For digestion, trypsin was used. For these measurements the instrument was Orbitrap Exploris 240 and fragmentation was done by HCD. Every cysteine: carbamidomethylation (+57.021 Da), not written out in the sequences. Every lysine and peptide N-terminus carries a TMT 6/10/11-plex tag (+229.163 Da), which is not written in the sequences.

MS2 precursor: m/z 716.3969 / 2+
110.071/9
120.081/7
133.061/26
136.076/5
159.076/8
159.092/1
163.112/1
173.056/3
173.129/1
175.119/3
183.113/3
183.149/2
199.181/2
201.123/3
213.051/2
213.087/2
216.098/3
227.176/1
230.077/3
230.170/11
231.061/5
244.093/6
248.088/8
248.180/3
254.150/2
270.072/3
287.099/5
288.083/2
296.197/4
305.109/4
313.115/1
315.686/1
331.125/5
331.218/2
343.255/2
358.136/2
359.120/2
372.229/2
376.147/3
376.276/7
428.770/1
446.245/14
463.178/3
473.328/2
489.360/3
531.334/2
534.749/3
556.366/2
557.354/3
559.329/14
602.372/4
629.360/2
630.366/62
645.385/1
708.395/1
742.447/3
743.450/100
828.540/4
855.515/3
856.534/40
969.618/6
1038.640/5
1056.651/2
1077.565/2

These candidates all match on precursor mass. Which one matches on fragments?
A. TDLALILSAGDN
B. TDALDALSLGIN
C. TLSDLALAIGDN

A, namely TDLALILSAGDN. How many b and y ions does each candidate match? 13 for A, 4 for B and 5 for C.

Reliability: very high
Identified fragments:
- 133.06: y1
- 248.09: y2
- 305.11: y3
- 376.15: y4
- 463.18: y5
- 331.22: b1
- 446.25: b2
- 559.33: b3
- 630.37: b4
- 743.45: b5
- 856.53: b6
- 969.62: b7
- 1056.65: b8
- 230.08: y2-H2O
- 231.06: y2-NH3
- 287.10: y3-H2O
- 288.08: y3-NH3
- 358.14: y4-H2O
- 359.12: y4-NH3
- 1038.64: b8-H2O
- 531.33: a3
- 602.37: a4
- 828.54: a6
- 159.08: internal SA
- 173.06: internal GD
- 173.13: internal LS-CO
- 183.11: internal LS-H2O
- 199.18: internal LI-CO
- 201.12: internal LS
- 216.10: internal SAG
- 227.18: internal LI
- 244.09: internal AGD
- 331.13: internal SAGD
- 230.17: whole tag